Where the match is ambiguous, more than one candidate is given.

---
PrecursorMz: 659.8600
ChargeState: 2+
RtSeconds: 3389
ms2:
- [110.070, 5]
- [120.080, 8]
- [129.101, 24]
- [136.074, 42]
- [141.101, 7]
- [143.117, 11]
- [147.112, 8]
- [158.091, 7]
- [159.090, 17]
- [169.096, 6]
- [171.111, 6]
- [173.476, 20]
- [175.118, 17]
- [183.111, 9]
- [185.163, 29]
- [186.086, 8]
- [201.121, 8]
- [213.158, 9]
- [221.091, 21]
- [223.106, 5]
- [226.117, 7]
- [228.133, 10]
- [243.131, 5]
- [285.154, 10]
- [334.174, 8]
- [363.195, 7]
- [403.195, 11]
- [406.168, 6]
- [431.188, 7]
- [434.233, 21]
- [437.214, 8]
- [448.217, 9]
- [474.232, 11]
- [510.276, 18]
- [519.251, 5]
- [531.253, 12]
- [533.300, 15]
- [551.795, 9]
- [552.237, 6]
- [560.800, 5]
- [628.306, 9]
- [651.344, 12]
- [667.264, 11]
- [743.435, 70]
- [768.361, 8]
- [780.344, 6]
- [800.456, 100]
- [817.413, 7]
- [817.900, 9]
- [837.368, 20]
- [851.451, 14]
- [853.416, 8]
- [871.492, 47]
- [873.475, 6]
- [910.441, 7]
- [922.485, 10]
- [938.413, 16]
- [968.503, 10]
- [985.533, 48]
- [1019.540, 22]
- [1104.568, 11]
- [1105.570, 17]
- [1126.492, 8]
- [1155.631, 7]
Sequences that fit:
* YGLNAGPIVASTR (0.99)
Modified residues: none | Chemical formula: C58H95N17O18 | Error: +1.0 ppm | Matched intensity: 58% | Backbone bonds with an ion: 10 of 12 | Protein: Lamina-associated polypeptide 2-like isoform X3 (ROHU_026594, A0A498MLA5) | Location: 110-122 | Protein's organism: Labeo rohita | Residues the ladder does not order: P7-I8, S11-T12
Fragment ions:
800.456	y8
743.435	y7
985.533	y10
871.492	y9
136.074	imm(Y)
185.163	internal IV-28
221.091	b2
434.233	y4
175.118	y1
533.300	y5
651.344	precursor-17^2
143.117	internal GL-28
968.503	y10-17
285.154	internal GLN
228.133	internal LN
448.217	b4
213.158	internal IV
334.174	b3
186.086	internal NA
431.188	b4-17
1155.631	y12
226.117	internal AGP
363.195	y3
158.091	y1-17
171.111	internal GL
519.251	b5

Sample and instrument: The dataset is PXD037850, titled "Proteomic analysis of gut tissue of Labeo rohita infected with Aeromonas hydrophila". The analysed material came from Labeo rohita. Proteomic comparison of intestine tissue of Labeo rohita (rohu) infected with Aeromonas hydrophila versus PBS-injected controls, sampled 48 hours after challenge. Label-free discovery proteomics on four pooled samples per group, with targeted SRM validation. Sample conditions: material: intestine tissue; treatment: vehicle (PBS injection); time: 48 hours post infection. Protease: trypsin. Tandem mass spectra were obtained on Orbitrap Fusion by means of HCD fragmentation.